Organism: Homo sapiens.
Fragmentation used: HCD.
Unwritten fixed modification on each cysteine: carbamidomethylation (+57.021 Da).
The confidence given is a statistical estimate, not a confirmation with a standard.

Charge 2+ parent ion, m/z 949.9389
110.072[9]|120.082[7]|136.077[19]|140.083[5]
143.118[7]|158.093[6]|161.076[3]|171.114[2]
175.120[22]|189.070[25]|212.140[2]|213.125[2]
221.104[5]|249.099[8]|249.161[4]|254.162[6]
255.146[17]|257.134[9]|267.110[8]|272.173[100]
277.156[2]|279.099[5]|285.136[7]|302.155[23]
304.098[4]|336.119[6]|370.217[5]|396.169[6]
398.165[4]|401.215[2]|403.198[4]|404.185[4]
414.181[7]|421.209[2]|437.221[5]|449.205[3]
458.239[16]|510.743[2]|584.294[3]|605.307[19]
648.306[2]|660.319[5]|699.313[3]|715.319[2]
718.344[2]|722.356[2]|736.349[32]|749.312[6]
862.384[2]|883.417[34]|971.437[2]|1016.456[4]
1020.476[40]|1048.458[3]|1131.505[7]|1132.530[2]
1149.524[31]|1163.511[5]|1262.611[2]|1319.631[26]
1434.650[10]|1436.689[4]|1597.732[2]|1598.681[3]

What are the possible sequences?
#1 MGLYDGIEHFMFGEPR | 99%

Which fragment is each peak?
110.07 = Imm-H; 120.08 = Imm-F; 136.08 = Imm-Y; 143.12 = int. GL-CO; 158.09 = y1-NH3; 161.08 = a2; 171.11 = int. GL; 175.12 = y1; 189.07 = b2; 249.10 = int. EH-H2O; 249.16 = int. LY-CO; 254.16 = y2-H2O; 255.15 = y2-NH3; 267.11 = int. EH; 272.17 = y2; 277.16 = int. LY; 279.10 = int. YD; 285.14 = int. HF; 302.16 = b3; 336.12 = int. YDG; 396.17 = int. EHF-H2O; 401.22 = y3; 414.18 = int. EHF; 449.21 = int. GLYD; 458.24 = y4; 510.74 = y8++; 605.31 = y5; 660.32 = y11++; 718.34 = y6-H2O; 736.35 = y6; 883.42 = y7; 1016.46 = b9; 1020.48 = y8; 1131.51 = y9-H2O; 1149.52 = y9; 1262.61 = y10; 1319.63 = y11; 1434.65 = y12; 1597.73 = y13

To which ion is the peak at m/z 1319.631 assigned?
m/z 1319.631: y11, the last 11 residues (GIEHFMFGEPR), charge 1+.

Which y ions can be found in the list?
y1, y2, y3, y4, y5, y6, y7, y8, y9, y10, y11, y12 and y13.

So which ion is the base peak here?
The ion y2 gives the peak at m/z 272.173; it corresponds to the last 2 residues (PR), charge 1+.